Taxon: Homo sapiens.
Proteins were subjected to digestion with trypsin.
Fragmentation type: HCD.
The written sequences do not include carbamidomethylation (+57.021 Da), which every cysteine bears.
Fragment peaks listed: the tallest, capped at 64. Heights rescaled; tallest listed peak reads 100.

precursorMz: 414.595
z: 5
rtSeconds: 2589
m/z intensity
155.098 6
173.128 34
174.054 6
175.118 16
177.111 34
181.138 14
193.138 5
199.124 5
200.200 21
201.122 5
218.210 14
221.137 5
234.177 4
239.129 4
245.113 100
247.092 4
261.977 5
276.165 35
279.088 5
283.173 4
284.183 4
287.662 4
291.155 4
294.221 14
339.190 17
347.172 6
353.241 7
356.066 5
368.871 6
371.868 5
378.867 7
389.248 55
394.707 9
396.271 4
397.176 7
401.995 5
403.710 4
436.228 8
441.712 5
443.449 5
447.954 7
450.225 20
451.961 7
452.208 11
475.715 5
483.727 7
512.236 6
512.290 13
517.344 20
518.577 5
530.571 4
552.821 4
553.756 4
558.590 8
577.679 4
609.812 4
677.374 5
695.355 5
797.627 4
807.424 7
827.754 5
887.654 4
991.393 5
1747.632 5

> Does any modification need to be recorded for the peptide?
Yes, it carries oxidation on M8.

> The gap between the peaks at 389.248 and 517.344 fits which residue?
Measured gap 128.096 versus residue mass 128.095: a match to lysine (K).

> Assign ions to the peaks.
- 175.118: y1 +R
- 276.165: y2 +T
- 389.248: y3 +I
- 517.344: y4 +K
- 677.374: y5 +C
- 339.190: y5^2
- 403.710: y6^2 +E
- 483.727: y7^2 +C
- 512.236: y8^2 +G
- 201.122: b2 +SL
- 450.225: b7^2
- 394.707: y6-H2O^2
- 441.712: b7-NH3^2
- 173.128: a2

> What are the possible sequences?
SLNHRYQM[Oxidation]GCECKITR (confidence 0.99)

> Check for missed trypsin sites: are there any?
2, namely after R5 and K13.